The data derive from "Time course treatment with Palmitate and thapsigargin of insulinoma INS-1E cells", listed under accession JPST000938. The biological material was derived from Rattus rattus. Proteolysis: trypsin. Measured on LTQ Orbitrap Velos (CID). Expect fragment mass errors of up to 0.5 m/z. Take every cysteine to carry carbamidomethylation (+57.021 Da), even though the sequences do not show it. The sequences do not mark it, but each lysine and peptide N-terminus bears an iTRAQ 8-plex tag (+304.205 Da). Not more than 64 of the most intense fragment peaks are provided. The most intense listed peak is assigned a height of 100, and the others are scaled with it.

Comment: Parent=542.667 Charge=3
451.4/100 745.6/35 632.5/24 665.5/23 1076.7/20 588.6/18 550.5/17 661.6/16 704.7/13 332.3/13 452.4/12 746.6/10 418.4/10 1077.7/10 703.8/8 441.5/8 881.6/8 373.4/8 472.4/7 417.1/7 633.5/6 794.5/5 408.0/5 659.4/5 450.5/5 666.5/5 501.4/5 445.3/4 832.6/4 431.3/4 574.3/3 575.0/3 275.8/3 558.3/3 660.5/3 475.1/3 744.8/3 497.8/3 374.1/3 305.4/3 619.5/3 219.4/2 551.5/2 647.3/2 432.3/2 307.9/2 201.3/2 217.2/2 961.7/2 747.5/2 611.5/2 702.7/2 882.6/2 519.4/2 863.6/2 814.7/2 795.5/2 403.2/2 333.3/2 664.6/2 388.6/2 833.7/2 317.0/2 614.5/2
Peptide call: LTLISEDVK (0.99)
Theoretical neutral mass: 1624.9861 Da | Intensity explained: 71% | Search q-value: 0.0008 | Observed mass: 1624.979 Da
Annotation: y1 = 451.4, y2 = 550.5, y2^2 = 275.8, y3 = 665.5, y4 = 794.5, y5 = 881.6, y5^2 = 441.5, y6^2 = 497.8, b1 = 418.4, b2 = 519.4, b3 = 632.5, b4 = 745.6, b4^2 = 373.4, b5 = 832.6, b6 = 961.7, b7 = 1076.7, b8^2 = 588.6, y5-18 = 863.6, b2-18 = 501.4, y1 M+1 = 452.4, y2 M+1 = 551.5, b3 M+1 = 633.5, y3 M+1 = 666.5, b4 M+1 = 746.6, y4 M+1 = 795.5, b5 M+1 = 833.7, y5 M+1 = 882.6, b7 M+1 = 1077.7